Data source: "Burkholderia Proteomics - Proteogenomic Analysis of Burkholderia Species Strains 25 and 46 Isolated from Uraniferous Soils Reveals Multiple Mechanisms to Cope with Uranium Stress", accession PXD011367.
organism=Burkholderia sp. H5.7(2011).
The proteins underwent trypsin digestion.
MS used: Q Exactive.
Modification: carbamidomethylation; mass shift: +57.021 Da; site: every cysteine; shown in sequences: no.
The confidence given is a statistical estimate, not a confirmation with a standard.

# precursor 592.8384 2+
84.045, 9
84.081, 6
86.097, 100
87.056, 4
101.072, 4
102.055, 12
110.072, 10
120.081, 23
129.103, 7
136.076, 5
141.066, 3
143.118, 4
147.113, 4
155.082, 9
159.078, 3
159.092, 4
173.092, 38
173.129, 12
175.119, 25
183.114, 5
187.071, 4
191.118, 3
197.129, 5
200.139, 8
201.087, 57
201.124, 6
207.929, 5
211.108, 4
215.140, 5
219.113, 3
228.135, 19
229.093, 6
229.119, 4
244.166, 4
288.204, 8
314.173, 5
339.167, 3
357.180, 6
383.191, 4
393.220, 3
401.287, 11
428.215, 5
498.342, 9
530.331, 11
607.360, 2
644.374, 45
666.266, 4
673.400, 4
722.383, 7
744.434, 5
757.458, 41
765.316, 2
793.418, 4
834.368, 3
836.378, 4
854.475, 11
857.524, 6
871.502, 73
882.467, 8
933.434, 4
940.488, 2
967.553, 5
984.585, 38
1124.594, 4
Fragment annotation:
84.05  imm(E-H2O)
86.10  imm(L/I)
87.06  imm(N)
102.06  imm(E)
173.09  a2
175.12  y1
200.14  internal IN-CO
201.09  b2
228.14  internal IN
288.20  y2
314.17  b3
339.17  internal EIN-H2O
357.18  internal EIN
401.29  y3
428.22  b4
530.33  y4
644.37  y5
757.46  y6
854.48  y7-NH3
871.50  y7
967.55  y8-NH3
984.59  y8
Top hit: AEINLNEILR [very high, 99%]
Calculated mass: 1183.6561 Da
Backbone bonds with an ion: 8 of 9
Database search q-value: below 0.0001
Measured neutral mass: 1183.662 Da
Order not shown by the fragments: A1-E2